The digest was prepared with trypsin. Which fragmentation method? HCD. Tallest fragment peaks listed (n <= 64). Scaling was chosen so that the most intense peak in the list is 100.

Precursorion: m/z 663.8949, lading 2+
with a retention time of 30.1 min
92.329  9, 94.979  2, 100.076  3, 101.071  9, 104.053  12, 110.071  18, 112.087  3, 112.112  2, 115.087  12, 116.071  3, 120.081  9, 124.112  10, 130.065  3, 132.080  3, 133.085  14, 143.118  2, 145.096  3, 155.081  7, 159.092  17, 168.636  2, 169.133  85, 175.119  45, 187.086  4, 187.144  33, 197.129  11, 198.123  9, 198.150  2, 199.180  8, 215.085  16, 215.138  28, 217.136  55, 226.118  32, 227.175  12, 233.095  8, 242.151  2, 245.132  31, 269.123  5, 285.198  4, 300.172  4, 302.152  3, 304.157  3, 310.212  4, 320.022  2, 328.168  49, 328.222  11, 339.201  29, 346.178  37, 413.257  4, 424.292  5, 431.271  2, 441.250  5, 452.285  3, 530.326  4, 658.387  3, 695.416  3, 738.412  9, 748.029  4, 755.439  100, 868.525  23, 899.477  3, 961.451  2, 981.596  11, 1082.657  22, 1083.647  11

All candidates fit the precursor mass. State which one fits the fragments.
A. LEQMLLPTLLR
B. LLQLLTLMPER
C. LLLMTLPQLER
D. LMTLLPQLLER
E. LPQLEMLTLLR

Answer: D (LMTLLPQLLER).

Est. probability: 99%
Fragment matches: 175.12 y1 | 304.16 y2 | 530.33 y4 | 658.39 y5 | 755.44 y6 | 868.53 y7 | 981.60 y8 | 1082.66 y9 | 245.13 b2 | 346.18 b3 | 738.41 y6-NH3 | 328.17 b3-H2O | 441.25 b4-H2O | 217.14 a2 | 187.14 internal-TL-CO | 197.13 internal-TL-H2O | 198.12 internal-PQ-CO | 199.18 internal-LL-CO | 215.09 internal-MT-H2O | 215.14 internal-TL | 226.12 internal-PQ | 227.18 internal-LL | 233.10 internal-MT | 242.15 internal-QL | 310.21 internal-TLL-H2O | 328.22 internal-TLL | 339.20 internal-LPQ | 452.29 internal-LLPQ | 101.07 immonium Q | 104.05 immonium M | 112.09 immonium R-NH3